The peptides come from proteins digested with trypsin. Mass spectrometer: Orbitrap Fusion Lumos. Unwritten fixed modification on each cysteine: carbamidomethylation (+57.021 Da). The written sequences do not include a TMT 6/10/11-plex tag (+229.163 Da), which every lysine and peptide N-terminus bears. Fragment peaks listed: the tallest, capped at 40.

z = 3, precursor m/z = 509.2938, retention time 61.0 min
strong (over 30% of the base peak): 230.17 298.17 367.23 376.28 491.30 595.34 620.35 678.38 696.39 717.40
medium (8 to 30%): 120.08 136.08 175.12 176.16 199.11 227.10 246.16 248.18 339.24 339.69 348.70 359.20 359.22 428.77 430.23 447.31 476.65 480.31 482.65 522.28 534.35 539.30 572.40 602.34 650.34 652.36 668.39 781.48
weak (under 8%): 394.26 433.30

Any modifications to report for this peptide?
No modification to report.

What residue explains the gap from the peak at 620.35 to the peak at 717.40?
The observed gap, 97.05, agrees with the residue mass of proline (P), 97.05.

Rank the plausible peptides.
HLDTIPEDK (confidence 99%)

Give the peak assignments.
{"199.11": "PE-CO internal", "227.10": "PE internal", "230.17": "tag ion", "246.16": "y2++", "298.17": "b3++", "339.24": "a1", "339.69": "b4-H2O++", "348.70": "b4++", "359.20": "y4++", "367.23": "b1", "376.28": "y1", "480.31": "b2", "491.30": "y2", "595.34": "b3", "602.34": "y3-H2O", "620.35": "y3", "668.39": "a4", "678.38": "b4-H2O", "696.39": "b4", "717.40": "y4"}

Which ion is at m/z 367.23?
The ion observed at m/z 367.23 is b1. It represents the first residue (H), charge 1+.

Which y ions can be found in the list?
y1, y2, y3 and y4.

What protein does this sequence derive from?
Cyclin-dependent kinase 14 (Cdk14, O35495), residues 61 to 69.